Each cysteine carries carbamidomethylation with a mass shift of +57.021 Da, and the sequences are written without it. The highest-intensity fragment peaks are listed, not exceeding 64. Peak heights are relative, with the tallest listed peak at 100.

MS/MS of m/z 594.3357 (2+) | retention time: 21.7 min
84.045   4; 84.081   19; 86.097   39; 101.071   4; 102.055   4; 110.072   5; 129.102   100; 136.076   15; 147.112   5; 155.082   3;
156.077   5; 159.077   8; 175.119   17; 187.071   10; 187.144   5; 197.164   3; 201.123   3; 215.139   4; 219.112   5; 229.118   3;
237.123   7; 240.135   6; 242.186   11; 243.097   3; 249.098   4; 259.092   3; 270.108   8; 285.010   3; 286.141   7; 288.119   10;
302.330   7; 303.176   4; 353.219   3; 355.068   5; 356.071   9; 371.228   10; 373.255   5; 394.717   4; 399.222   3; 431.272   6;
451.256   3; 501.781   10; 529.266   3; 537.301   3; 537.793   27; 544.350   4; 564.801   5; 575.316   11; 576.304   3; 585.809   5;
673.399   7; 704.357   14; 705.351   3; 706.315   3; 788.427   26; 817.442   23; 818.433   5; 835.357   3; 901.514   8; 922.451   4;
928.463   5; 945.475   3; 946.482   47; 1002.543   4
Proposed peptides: {"IKELESDVVR": 0.99}
Precursor error: +0.9 ppm | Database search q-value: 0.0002
Assignments: y8 at 946.482 | Imm-L/I at 86.097 | y9++ at 537.793 | y7 at 817.442 | Imm-K-NH3 at 84.081 | y1 at 175.119 | y6 at 704.357 | y5 at 575.316 | b2 at 242.186 | b3 at 371.228 | y3 at 373.255 | Imm-E at 102.055 | Imm-E-H2O at 84.045 | b3-H2O at 353.219
Likely also present: DATIDELKQR [z=2] - b2 at 187.071 | b3 at 288.119 | y2 at 303.176 | y3 at 431.272 | y5 at 673.399 | y6 at 788.427 | y7 at 901.514

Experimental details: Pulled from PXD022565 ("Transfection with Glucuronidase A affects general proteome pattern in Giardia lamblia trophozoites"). Origin (species): Giardia duodenalis assemblage B. Sample conditions: strain: WBC6; material: trophozoites; genotype: wild type (untransfected); medium: modified TYI-S-33. Digestion enzyme: trypsin. Instrument used: Q Exactive HF. Fragmentation used: HCD.